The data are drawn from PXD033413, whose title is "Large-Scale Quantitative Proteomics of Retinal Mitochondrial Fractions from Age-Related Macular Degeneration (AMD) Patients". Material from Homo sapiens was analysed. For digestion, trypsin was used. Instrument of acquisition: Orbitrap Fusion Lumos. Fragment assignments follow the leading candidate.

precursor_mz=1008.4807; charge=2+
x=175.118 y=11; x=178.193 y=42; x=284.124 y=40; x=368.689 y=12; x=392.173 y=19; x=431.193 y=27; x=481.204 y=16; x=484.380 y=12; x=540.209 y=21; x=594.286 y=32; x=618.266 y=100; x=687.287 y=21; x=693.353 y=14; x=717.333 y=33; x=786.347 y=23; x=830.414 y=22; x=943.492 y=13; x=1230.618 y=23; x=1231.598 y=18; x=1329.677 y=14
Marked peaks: y1 (175.118), y3 (392.173), y5 (618.266), y6 (717.333), y7 (830.414), y8 (943.492), y11 (1230.618), y12 (1329.677), b5 (540.209), b6 (687.287), b7 (786.347), internal PGE (284.124), internal PGEF (431.193)
What it could be:
1. C(+39.99)LPGEFVSEALLVPEGC(+57.02)R | 0.70